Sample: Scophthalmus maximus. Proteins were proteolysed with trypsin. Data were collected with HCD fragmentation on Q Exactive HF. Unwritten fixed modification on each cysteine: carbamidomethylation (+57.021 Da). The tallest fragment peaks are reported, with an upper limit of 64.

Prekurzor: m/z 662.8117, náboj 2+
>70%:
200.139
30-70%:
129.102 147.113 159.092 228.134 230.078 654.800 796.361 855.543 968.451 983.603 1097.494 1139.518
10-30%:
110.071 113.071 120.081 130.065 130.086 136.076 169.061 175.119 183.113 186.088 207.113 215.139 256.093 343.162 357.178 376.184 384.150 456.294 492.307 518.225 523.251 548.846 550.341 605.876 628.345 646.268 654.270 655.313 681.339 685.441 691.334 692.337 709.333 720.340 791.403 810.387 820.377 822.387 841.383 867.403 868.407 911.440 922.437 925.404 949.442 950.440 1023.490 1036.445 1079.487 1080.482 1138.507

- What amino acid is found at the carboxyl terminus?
  K (lysine).

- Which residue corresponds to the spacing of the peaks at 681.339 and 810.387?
  The difference is 129.048, which corresponds to glutamate (E), residue mass 129.043.

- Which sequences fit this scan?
  NLEGTECQVFK - 0.99

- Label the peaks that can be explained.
  y1 = 147.113, y5 = 681.339, y6 = 810.387, y7 = 911.440, y8 = 968.451, y9 = 1097.494, b2 = 228.134, b3 = 357.178, y1-H2O = 129.102, y1-NH3 = 130.086, y8-H2O = 950.440, y9-H2O = 1079.487, a2 = 200.139, immonium F = 120.081, y9-H2O isotope = 1080.482

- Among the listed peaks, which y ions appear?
  y1, y5, y6, y7, y8 and y9.

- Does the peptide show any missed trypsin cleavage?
  The peptide contains none.

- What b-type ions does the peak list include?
  b2 and b3.